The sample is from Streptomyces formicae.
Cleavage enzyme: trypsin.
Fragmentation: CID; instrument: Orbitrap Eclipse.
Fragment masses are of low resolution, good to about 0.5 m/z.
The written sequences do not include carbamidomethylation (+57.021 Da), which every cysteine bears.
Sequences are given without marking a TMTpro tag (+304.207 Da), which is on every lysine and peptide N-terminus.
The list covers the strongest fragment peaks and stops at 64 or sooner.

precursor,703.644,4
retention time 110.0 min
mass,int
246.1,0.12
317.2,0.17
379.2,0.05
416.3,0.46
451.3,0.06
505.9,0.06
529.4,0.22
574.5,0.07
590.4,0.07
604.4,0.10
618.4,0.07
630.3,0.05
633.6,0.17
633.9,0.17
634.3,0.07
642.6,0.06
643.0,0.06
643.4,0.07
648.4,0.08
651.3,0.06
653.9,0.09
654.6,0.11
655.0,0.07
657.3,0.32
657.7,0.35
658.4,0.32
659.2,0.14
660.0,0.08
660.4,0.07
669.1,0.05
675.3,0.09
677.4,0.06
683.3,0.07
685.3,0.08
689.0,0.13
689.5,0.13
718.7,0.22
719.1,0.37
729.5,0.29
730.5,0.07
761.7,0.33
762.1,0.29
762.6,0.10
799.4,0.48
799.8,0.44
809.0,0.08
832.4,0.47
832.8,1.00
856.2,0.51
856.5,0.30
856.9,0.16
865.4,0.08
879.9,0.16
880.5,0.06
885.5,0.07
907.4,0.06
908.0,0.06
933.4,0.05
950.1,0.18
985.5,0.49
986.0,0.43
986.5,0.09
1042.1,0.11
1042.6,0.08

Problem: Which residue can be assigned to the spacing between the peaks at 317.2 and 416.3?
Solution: Delta = 99.1; match: valine (V) (residue mass 99.1).

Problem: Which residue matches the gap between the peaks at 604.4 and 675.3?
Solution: A gap of 70.9 fits alanine (A), residue mass 71.0.

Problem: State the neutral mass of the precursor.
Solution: The value is 2810.547 Da, the product of (m/z − 1.00728) and 4.

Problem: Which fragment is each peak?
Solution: 246.1 y2, 317.2 y3, 416.3 y4, 529.4 y5, 658.4 y6, 729.5 y7, 1042.6 y10, 832.8 y16^2, 604.4 b3, 675.3 b4, 950.1 b15^2, 985.5 b16^2, 1042.1 b17^2, 659.2 y6 iso1, 730.5 y7 iso1

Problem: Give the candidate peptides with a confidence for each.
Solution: VAEAPLYVVHVSAEEALAELVAAR, 99%